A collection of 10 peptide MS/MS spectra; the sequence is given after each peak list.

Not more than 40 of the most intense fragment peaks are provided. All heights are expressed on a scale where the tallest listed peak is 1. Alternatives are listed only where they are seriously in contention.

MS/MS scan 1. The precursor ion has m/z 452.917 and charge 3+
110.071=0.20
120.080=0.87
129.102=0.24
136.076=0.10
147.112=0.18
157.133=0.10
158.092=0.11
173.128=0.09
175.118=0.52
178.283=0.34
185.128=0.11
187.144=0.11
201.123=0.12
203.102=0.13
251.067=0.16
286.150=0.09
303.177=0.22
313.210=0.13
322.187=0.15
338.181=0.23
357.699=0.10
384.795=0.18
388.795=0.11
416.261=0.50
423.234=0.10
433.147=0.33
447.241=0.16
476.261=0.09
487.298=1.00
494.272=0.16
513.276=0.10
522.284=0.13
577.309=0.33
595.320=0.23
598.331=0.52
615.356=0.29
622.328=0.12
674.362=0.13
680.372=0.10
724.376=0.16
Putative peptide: ALHTATFQALQR - confident, 99%
Protein match: Protein unc-13 homolog D (UNC13D, Q70J99)
Peaks accounted for: immonium H 110.071; immonium F 120.080; a_2 157.133; y_1-NH3 158.092; y_1 175.118; b_2 185.128; y_2-NH3 286.150; y_2 303.177; b_3 322.187; y_3 416.261; b_4 423.234; parent-NH3+++ 447.241; b_5-H2O 476.261; y_4 487.298; b_5 494.272; b_6-H2O 577.309; b_6 595.320; y_5-NH3 598.331; y_5 615.356; b_7-H2O 724.376

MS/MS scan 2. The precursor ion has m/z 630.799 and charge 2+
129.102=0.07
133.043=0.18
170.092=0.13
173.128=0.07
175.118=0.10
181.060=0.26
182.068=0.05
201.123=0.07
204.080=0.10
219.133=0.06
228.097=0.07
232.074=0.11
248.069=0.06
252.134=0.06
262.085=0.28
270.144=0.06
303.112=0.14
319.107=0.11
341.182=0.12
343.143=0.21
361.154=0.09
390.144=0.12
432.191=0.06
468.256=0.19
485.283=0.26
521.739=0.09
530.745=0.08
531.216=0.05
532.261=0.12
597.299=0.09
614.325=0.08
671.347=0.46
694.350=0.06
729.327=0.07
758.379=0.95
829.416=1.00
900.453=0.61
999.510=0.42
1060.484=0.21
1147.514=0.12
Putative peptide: NM(+15.99)PNKQPESSL - probable, 90%
Protein match: Proton-coupled zinc antiporter SLC30A1 (SLC30A1, Q9Y6M5)
Peaks accounted for: y_2-H2O 201.123; y_2 219.133; b_2 262.085; b_9++ 521.739; y_5 532.261; y_9 999.510

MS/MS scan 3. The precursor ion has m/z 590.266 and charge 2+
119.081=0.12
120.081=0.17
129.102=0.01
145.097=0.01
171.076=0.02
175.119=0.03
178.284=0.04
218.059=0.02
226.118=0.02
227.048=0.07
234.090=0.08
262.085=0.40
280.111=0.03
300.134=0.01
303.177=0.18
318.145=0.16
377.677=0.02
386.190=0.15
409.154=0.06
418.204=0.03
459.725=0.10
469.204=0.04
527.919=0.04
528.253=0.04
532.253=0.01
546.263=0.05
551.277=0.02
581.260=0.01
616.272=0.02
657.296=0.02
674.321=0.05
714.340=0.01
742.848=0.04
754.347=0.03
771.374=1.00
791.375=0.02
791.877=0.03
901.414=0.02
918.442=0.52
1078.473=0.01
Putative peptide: TC(+57.02)FPQQDQR - confident, 99%
Protein match: Folliculin-interacting protein 1 (FNIP1, Q8TF40)
Peaks accounted for: immonium F 120.081; y_1 175.119; int. PQ 226.118; a_2 234.090; b_2 262.085; y_2 303.177; y_6-NH3++ 377.677; y_6++ 386.190; b_3 409.154; y_3 418.204; y_7++ 459.725; int. PQQD 469.204; y_4-H2O 528.253; y_4 546.263; parent-H2O++ 581.260; y_5-NH3 657.296; y_5 674.321; y_6-NH3 754.347; y_6 771.374; y_7-NH3 901.414; y_7 918.442; y_8 1078.473

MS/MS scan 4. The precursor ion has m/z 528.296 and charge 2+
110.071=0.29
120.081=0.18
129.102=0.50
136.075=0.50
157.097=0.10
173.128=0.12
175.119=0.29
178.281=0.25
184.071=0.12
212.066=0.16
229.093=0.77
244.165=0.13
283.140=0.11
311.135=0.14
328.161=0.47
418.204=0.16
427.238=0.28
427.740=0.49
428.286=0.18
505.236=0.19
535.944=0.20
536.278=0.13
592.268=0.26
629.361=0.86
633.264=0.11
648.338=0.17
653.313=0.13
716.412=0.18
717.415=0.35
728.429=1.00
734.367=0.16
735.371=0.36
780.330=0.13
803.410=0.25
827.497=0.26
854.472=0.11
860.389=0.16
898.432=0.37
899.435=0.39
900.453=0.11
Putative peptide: NNVVGGSPLAK - probable, 90%
Protein match: E3 ubiquitin-protein ligase SH3RF3 (SH3RF3, Q8TEJ3)
Peaks accounted for: y_1-H2O 129.102; b_2-NH3 212.066; b_2 229.093; b_3-NH3 311.135; b_3 328.161; y_4 428.286; y_7 629.361; y_8 728.429; y_9 827.497

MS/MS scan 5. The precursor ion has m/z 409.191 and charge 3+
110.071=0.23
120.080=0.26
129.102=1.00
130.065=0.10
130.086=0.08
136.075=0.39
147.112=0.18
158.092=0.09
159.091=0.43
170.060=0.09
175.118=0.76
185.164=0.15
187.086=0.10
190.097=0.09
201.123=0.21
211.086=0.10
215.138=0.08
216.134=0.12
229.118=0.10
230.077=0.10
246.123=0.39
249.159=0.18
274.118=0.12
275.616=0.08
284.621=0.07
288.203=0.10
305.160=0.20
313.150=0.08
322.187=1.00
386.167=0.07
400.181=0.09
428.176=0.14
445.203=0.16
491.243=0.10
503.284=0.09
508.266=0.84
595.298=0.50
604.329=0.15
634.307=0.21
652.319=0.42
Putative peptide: VGALC(+57.02)GC(+57.02)WFR - probable, 90%
Protein match: Protein ABHD14A (ABHD14A, Q9BUJ0)
Peaks accounted for: immonium F 120.080; a_2 129.102; y_1-NH3 158.092; immonium W 159.091; y_1 175.118; y_3-NH3++ 246.123; y_2-NH3 305.160; y_2 322.187; y_3-NH3 491.243; y_3 508.266

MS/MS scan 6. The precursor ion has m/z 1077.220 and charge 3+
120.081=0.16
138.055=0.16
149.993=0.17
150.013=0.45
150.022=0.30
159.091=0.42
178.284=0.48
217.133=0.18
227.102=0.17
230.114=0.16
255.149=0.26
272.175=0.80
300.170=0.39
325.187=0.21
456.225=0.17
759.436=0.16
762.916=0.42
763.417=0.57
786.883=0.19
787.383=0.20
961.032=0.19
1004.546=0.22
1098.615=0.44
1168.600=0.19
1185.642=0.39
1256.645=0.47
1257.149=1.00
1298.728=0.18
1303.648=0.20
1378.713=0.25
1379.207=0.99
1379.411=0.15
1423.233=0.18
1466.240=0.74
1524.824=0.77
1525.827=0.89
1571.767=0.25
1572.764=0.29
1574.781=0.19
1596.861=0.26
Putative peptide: WLSSPFPSSSFSPGGLAPEISPLEVLERDK - probable, 90%
Protein match: Interleukin-2 receptor subunit beta (IL2RB, P14784)
Peaks accounted for: immonium F 120.081; immonium W 159.091; a_2 272.175; b_2 300.170; int. PGGL 325.187; b_4-H2O 456.225; y_6 759.436; y_13++ 762.916; y_13++ M+1 763.417; y_9 1098.615; y_10 1185.642; y_24++ 1256.645; y_24++ M+1 1257.149; y_11 1298.728; y_26++ 1378.713; y_13 1524.824; y_13 M+1 1525.827

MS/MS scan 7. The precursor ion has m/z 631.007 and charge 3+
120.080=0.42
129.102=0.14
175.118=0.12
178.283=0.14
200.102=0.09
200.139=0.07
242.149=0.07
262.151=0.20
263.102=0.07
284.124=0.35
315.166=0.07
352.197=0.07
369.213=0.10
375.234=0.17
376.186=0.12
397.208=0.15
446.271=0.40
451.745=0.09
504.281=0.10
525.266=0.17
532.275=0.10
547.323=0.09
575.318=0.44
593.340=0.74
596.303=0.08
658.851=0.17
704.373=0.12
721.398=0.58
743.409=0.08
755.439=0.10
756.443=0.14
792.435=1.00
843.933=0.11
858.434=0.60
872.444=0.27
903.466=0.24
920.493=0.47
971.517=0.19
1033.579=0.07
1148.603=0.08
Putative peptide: AKDFLPADIQAQFAISR - confident, 99%
Protein match: Sorting nexin-8 (SNX8, Q9Y5X2)
Peaks accounted for: immonium F 120.080; y_1 175.118; int. QA 200.102; b_2 200.139; int. IQ 242.149; y_2 262.151; int. DF 263.102; int. PAD 284.124; b_3 315.166; y_6-H2O++ 352.197; y_3 375.234; int. DFL 376.186; int. LPAD 397.208; y_4 446.271; y_8-H2O++ 451.745; int. KDFL 504.281; int. PADIQ 525.266; a_5 547.323; b_5 575.318; y_5 593.340; int. PADIQA 596.303; y_12++ 658.851; y_6-NH3 704.373; y_6 721.398; b_7 743.409; y_7 792.435; b_8 858.434; y_8-NH3 903.466; y_8 920.493; b_9 971.517; y_9 1033.579; y_10 1148.603

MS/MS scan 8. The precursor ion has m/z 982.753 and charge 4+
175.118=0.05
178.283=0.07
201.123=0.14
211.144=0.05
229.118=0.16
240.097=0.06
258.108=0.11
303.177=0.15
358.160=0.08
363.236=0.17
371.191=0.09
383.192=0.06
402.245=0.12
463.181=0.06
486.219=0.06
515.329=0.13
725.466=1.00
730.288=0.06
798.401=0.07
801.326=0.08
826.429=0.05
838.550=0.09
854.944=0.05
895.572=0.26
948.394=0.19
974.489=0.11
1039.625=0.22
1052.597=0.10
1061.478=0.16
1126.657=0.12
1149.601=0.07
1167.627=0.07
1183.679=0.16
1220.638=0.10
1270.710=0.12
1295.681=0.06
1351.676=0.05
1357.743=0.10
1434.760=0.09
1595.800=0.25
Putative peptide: DLEQDEAFIPVGESLKDLIDQSQSSGSGSGLPLLVQR - confident, 99%
Protein match: Bone morphogenetic protein receptor type-1A (BMPR1A, P36894)
Peaks accounted for: y_1 175.118; a_2 201.123; int. IP 211.144; b_2 229.118; int. EQ-H2O 240.097; int. EQ 258.108; y_2 303.177; b_3 358.160; y_6++ 363.236; int. LEQ 371.191; int. PVGE 383.192; y_3 402.245; int. DEAF 463.181; b_4 486.219; y_4 515.329; y_6 725.466; b_6 730.288; b_7 801.326; y_7 838.550; y_8 895.572; b_8 948.394; y_10 1039.625; b_9 1061.478; y_11 1126.657; y_12 1183.679; y_13 1270.710; y_14 1357.743

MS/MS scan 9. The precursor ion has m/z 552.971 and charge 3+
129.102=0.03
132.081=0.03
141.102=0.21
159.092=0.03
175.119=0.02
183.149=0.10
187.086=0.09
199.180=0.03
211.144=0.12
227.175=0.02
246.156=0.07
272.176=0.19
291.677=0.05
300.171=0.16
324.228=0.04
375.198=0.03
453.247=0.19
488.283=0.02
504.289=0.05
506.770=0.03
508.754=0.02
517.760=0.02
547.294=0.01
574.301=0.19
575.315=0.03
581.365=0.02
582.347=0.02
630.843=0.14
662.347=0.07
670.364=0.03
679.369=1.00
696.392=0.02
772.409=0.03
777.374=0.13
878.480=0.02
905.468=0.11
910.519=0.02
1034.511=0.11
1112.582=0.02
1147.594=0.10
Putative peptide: LWPLLEKDSSLEAR - confident, 99%
Protein match: Serine/threonine-protein kinase 11-interacting protein (STK11IP, Q8N1F8)
Peaks accounted for: immonium W 159.092; y_1 175.119; int. PL-CO 183.149; int. LL-CO 199.180; int. PL 211.144; int. LL 227.175; y_2 246.156; a_2 272.176; b_2 300.171; int. PLL 324.228; y_3 375.198; y_12+++ 453.247; y_4 488.283; y_9-H2O++ 508.754; y_9++ 517.760; parent-NH3+++ 547.294; y_10++ 574.301; y_5 575.315; int. PLLEK 581.365; y_11++ 630.843; y_6 662.347; y_12-H2O++ 670.364; y_12++ 679.369; int. PLLEKD 696.392; y_13++ 772.409; y_7 777.374; y_8 905.468; y_9 1034.511; y_10 1147.594

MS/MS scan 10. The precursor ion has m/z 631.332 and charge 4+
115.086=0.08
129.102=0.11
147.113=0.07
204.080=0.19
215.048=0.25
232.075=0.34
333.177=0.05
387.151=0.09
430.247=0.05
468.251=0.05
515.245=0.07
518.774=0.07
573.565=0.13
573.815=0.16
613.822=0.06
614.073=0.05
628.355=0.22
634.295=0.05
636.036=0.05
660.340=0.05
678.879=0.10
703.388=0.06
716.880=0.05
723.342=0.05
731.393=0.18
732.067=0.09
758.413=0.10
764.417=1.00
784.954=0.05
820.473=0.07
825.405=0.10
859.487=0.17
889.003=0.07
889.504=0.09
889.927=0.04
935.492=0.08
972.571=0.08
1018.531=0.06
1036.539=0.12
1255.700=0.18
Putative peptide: AC(+57.02)PSSDKHALVTPWLKGDILGEK - confident, 99%
Protein match: E3 ubiquitin-protein ligase listerin (LTN1, O94822)
Peaks accounted for: y_1-H2O 129.102; y_1 147.113; a_2 204.080; b_2 232.075; y_3 333.177; int. PSSD 387.151; y_8++ 430.247; int. PSSDK 515.245; y_21++++ 573.565; y_21++++ M+1 573.815; y_11++ 628.355; y_12++ 678.879; y_7 731.393; y_20+++ 732.067; y_21+++ 764.417; y_14++ 784.954; y_15++ 820.473; y_8 859.487; y_16++ 889.003; y_16++ M+1 889.504; y_9 972.571; y_11 1255.700

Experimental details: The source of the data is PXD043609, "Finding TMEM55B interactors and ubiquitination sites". The sample comes from Homo sapiens. The study asks how the lysosomal protein TMEM55B coordinates cellular responses to oxidative stress. GFP-tagged TMEM55B (wild type or the PPXY-motif mutant P66A) was immunoprecipitated from U2OS cells treated with or without sodium arsenite, and the interactors and ubiquitination sites of TMEM55B were identified by mass spectrometry. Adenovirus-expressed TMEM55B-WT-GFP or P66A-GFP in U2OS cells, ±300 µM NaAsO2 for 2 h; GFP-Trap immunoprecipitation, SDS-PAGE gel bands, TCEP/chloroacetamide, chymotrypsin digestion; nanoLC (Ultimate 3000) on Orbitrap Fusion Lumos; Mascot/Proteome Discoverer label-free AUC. Instrument: Orbitrap Fusion Lumos, HCD.